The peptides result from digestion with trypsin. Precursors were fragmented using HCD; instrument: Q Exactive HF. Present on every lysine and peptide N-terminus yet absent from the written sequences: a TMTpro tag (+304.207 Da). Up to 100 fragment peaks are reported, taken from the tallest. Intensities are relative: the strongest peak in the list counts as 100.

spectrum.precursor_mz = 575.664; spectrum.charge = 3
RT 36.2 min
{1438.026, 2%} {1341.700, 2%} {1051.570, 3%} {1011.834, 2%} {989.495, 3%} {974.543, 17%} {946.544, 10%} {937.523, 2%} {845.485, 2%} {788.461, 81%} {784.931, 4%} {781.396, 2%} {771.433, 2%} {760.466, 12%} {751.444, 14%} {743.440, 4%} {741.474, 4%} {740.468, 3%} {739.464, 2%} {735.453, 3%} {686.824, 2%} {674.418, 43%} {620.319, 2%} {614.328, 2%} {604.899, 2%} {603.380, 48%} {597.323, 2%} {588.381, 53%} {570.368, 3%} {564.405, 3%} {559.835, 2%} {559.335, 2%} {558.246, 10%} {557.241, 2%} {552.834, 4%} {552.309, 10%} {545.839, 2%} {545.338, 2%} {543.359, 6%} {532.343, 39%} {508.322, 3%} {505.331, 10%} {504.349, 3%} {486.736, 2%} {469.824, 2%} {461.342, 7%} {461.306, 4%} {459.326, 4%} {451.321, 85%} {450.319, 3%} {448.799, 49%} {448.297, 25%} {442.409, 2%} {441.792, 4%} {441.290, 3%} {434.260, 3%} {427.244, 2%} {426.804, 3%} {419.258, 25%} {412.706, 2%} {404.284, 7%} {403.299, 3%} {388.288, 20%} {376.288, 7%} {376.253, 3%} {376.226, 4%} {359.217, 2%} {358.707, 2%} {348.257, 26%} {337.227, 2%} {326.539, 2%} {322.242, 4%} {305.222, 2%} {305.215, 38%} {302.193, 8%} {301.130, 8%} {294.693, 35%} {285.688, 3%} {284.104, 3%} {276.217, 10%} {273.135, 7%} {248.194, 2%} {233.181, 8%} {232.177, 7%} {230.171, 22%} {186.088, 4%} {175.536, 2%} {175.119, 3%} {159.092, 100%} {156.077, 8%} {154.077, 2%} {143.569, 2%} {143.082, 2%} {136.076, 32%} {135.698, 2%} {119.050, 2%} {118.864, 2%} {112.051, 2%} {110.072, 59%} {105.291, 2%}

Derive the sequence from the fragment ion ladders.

At charge 3+, a precursor m/z of 575.664 gives a neutral mass of 1723.970 Da.

y ladder, read from the C-terminal end, beginning with water plus a proton (19.018):
y1 451.321: +432.303 = K(+304.21)
y2 588.381: +137.060 = H
y3 751.444: +163.063 = Y
y4 937.523: +186.079 = W
y5 1051.570: +114.047 = N
From the last y ion to the whole peptide (MH+): 673.41 = a stretch that the mass alone does not identify

b ladder as read from the N-terminus, with a proton (1.007) as the base:
b1 419.258: +418.251 = N with the terminal +304.21
b2 532.343: +113.085 = L/I
b3 603.380: +71.037 = A
b4 674.418: +71.038 = A
b5 788.461: +114.043 = N
b6 974.543: +186.082 = W
Taking water and the last b ion from MH+ leaves 732.42 = a stretch that the mass alone does not identify

The assignment is NLAANWYHK, and calculation gives its mass as 1723.966 Da. Telling L from I takes more than these masses.

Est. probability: 99%
Peak identities: imm H 110.072, imm Y 136.076, int. AA 143.082, imm W 159.092, int. AN 186.088, int. NW-28 273.135, y2^2 294.693, int. NW 301.130, tag ion 305.215, y3^2 376.226, b1 419.258, y1 451.321, a2 504.349, b2 532.343, y2-18 570.368, y2 588.381, y7^2 597.323, b3 603.380, b4 674.418, y3 751.444, a5 760.466, b5-17 771.433, b5 788.461, y4 937.523, a6 946.544, b6 974.543, y5 1051.570